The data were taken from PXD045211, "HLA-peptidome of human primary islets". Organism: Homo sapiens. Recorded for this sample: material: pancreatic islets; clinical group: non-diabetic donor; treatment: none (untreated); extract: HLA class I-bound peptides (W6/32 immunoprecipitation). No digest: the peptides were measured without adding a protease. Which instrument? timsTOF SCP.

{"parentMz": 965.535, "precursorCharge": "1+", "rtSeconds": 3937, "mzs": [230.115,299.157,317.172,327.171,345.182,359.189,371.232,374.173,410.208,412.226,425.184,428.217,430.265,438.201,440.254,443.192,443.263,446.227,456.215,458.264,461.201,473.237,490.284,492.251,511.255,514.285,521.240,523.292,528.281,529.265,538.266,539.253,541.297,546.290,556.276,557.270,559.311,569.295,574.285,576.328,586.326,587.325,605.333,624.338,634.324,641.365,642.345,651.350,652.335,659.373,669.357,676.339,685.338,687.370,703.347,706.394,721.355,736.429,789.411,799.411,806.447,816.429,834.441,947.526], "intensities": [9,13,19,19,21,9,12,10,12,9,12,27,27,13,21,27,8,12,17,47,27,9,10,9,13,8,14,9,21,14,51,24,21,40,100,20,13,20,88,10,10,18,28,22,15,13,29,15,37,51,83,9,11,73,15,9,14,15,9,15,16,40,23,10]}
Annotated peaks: b2 230.115 | internal SGSL 345.182 | internal GSLL 371.232 | b4 374.173 | b5-H2O 443.192 | b5 461.201 | a6 546.290 | b6-H2O 556.276 | b6-H2O M+1 557.270 | b6 574.285 | a7 659.373 | b7-H2O 669.357 | b7 687.370 | y7 736.429 | a8 806.447 | b8-H2O 816.429 | b8 834.441 | p-H2O 947.526
Rank 1: TQSGSLLFI
Confidence: 99%
Molecular formula: C44H72N10O14; Share of listed intensity explained: 46%; Source protein: Serpin H1 (SERPINH1, P50454); Stretches of unproven order: T1-Q2, S3-G4